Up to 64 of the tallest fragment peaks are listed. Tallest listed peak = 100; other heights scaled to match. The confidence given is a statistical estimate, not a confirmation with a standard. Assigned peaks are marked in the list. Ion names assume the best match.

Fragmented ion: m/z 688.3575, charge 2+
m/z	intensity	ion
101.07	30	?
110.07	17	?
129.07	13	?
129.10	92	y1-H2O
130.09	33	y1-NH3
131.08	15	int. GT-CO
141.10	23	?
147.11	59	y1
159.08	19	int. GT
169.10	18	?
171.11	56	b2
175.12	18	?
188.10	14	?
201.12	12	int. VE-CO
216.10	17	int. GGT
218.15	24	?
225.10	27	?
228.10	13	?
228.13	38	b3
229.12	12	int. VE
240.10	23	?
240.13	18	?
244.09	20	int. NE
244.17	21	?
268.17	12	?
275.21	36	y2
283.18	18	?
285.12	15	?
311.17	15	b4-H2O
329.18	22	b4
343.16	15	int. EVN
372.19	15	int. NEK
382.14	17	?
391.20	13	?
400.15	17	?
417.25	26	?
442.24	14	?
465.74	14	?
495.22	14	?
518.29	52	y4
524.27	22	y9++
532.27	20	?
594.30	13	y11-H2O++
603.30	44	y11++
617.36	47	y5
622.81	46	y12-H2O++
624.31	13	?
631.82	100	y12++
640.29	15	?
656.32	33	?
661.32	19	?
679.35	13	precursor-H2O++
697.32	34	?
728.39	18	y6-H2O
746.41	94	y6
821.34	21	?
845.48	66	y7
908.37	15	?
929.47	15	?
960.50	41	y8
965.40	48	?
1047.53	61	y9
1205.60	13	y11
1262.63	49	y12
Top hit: IGGTSDVEVNEKK
Certainty: confident, 99%
Could also be: n/a
Mass error: +1.0 ppm | Explained intensity: 64% | Precursor neutral mass: 1374.700 Da | Residues the ladder does not order: N10-E11

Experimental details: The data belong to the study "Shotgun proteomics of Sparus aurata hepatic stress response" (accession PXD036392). This one is from Sparus aurata. Experimental condition: material: liver; trial: net handling; time: 45 days. The protein sample was treated with trypsin for digestion. Mass spectrometer: Q Exactive.